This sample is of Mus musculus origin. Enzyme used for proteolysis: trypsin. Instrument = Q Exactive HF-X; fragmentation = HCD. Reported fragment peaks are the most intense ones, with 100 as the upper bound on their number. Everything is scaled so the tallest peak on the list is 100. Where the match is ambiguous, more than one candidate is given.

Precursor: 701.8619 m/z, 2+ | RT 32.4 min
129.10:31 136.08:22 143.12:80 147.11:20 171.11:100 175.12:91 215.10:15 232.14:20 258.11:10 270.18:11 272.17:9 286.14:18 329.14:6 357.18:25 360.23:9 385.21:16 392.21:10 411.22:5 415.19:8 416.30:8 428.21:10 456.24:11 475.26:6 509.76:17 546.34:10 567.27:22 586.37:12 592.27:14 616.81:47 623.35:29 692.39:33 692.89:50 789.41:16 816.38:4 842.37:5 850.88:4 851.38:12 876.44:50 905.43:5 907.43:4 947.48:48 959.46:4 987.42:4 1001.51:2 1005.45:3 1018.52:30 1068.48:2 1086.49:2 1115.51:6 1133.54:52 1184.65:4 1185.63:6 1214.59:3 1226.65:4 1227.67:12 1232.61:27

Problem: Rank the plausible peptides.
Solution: AVVDAASDEERLK (prob. 0.99)

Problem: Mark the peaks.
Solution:
ion	m/z
y1-H2O	129.10
a2	143.12
y1	147.11
b2	171.11
internal VD	215.10
internal DAA	258.11
b3	270.18
internal VDA	286.14
internal VDAA	357.18
b4	385.21
internal EER	415.19
y3	416.30
b5	456.24
y9 2+	509.76
y10 2+	567.27
y11 2+	616.81
y6	789.41
y7	876.44
y8	947.48
b10	987.42
y9	1018.52
y10	1133.54
y11-H2O	1214.59
y11	1232.61